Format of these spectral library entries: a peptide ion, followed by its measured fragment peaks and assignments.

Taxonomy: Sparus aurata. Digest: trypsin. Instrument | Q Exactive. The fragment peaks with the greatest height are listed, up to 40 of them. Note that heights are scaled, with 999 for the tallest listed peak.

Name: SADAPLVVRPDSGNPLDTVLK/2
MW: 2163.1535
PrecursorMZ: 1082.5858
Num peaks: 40
159.075 174 b2
183.148 122 int(PL-CO)
211.143 169 int(PL)
260.196 671 y2
274.102 508 b3
284.122 173 int(DAP)
326.169 245 int(PLD)
345.138 228 b4
359.264 249 y3
409.207 238
442.022 128
442.191 126 b5
460.311 572 y4
555.276 120 b6
575.337 207 y5
609.251 158
680.863 117
690.348 118 b14++
708.319 140
722.381 207
785.473 241 y7
785.822 148
894.447 230 b18-H2O++
903.448 176 b18++
909.510 276 b9
910.516 329 y17++
946.031 999 y18++
1035.556 195
1043.567 251 y10
1121.592 408 b11
1255.650 162 y12
1265.644 115 b13
1360.716 154
1379.685 731 b14
1589.831 118 b16
1704.847 669 b17
1768.110 152
1805.895 141 b18
1876.954 125
1904.960 139 b19
Confidence in the match: 99%

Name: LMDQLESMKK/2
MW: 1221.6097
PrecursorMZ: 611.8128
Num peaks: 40
86.096 999 L/I immonium
101.071 206 Q immonium
102.055 132 E immonium
104.053 220 M immonium
110.071 345
120.080 419
129.102 601 y1-H2O
130.086 219 y1-NH3
130.097 75
136.075 108
141.101 87
147.112 430 y1
155.081 90
169.132 384
172.107 81
175.118 138
201.122 81
215.138 96
217.136 409 a2
226.117 69
233.163 127
235.118 75
244.091 100 int(DQ)
245.131 97 b2
260.195 101
289.160 90
301.185 213
355.068 76
423.221 84
493.278 83 y4
555.269 67 y9++
580.331 99
601.795 71
622.318 84 y5
687.348 81
735.402 83 y6
777.377 70
833.405 111
978.486 235 y8
980.447 84
Confidence in the match: 99%

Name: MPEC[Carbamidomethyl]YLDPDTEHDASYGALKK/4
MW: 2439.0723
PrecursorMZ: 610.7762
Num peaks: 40
175.119 239
193.097 155
201.123 152 int(LD-CO)
213.087 181 int(DP)
227.102 170 int(PE)
229.118 178 int(LD)
233.131 317
275.207 240 y2
331.168 153
355.069 232
358.142 187 b3
387.133 245 int(PEC[Carbamidomethyl])
511.252 264 y14+++
513.314 280
516.350 253 y5
518.173 382 b4
545.289 159 y10++
550.195 188 int(PEC[Carbamidomethyl]Y)
653.241 230 a5
660.333 259 y12++
661.331 386
678.429 226
681.236 739 b5
698.392 156
705.371 232
717.845 280 y13++
731.350 315
757.367 165 y14-H2O++
766.373 999 y14++
780.885 243
786.877 179
823.887 156 y15++
837.414 159
848.424 153
909.346 252 b7
930.463 190
952.509 198 y9
955.469 178
1089.568 170 y10
1144.453 156
Confidence in the match: 99%